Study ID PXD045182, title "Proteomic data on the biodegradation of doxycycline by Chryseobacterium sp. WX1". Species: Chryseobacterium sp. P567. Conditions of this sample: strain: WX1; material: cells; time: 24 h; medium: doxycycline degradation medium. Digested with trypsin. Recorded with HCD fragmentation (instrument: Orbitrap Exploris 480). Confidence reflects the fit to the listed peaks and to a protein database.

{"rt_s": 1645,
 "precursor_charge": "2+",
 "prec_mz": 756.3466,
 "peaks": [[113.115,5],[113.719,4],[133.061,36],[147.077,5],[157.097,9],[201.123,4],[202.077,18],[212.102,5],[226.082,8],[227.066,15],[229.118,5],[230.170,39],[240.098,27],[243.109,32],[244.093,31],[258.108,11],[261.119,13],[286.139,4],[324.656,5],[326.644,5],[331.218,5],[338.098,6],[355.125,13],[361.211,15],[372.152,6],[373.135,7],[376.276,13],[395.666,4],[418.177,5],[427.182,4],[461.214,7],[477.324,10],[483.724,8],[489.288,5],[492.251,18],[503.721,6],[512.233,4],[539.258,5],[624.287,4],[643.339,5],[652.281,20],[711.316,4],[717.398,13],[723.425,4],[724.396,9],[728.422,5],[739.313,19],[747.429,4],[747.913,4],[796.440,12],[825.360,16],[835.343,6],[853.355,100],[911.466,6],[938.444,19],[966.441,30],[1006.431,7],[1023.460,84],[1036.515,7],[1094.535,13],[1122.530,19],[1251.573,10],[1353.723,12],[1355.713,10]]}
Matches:
1) [+229.1629]-MMC[+57.0215]SNIGVEQN | 99%
Calculated monoisotopic mass: 1510.6781 Da
Precursor error: +0.4 ppm
Explained intensity: 70%
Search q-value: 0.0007
Source protein: META domain-containing protein (EU348_10335, A0A411DMH5)
Cleavage: one end was not made by the enzyme
Order not shown by the fragments: none
Marked peaks: y1 = 133.061; int. GV = 157.097; int. VE-CO = 201.123; int. VE = 229.118; tag ion = 230.170; int. EQ-H2O = 240.098; y2-H2O = 243.109; y2-NH3 = 244.093; int. EQ = 258.108; y2 = 261.119; int. GVE = 286.139; b1 = 361.211; y3-H2O = 372.152; y3-NH3 = 373.135; b2 = 492.251; a3 = 624.287; b3 = 652.281; a4 = 711.316; b4 = 739.313; a5 = 825.360; b5-H2O = 835.343; b5 = 853.355; a6 = 938.444; b6 = 966.441; b7-NH3 = 1006.431; b7 = 1023.460; a8 = 1094.535; b8 = 1122.530; b9 = 1251.573